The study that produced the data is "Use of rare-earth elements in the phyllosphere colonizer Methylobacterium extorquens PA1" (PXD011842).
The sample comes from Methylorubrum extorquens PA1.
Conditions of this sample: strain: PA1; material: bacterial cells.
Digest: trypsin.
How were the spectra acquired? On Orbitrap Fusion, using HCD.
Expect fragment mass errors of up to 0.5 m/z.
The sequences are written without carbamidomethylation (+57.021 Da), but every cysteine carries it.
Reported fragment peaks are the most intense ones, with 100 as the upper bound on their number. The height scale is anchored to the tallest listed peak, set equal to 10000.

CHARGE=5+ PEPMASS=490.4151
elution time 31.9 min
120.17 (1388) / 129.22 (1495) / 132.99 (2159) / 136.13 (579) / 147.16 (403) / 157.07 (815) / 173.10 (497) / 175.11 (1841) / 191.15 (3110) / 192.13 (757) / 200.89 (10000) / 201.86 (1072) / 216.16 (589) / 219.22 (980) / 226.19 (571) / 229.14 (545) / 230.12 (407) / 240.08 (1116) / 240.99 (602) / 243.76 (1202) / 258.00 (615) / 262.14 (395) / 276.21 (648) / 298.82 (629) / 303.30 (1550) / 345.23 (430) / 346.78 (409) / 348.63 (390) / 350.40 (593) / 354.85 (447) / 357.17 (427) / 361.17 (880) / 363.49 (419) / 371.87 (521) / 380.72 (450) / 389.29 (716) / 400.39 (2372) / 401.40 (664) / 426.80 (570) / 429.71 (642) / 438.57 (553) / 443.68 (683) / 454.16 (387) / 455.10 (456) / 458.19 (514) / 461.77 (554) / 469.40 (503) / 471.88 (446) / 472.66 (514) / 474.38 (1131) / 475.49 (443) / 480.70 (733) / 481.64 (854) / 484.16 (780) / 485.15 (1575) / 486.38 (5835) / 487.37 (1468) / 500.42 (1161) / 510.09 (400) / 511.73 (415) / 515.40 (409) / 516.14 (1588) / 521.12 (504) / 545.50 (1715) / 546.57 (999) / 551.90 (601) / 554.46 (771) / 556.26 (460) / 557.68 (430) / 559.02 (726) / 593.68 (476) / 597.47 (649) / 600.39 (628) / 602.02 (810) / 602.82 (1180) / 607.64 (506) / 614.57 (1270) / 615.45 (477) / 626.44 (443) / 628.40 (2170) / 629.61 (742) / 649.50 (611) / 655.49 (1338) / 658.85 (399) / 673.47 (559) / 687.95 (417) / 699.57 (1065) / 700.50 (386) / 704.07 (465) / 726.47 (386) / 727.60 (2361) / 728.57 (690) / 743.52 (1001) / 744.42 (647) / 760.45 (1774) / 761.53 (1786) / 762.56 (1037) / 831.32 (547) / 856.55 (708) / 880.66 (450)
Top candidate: DICPSAMGYHNQGHDSYDPKR (very high)
Elemental formula: C102H150N32O35S2
Monoisotopic mass: 2447.0383 Da
Mass error: +0.3 ppm
Share of listed intensity explained: 31%
Cleavages seen: 9 of 20
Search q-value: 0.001
Precursor neutral mass: 2447.039 Da
Labelled peaks: 200.89 is y3^2, 486.38 is b4, 400.39 is y3, 727.60 is y12^2, 175.11 is y1, 303.30 is y2, 487.37 is b4 13C, 361.17 is a3, 602.02 is y10^2, 389.29 is b3, 401.40 is y3 13C, 136.13 is immonium Y, 229.14 is b2, 515.40 is y4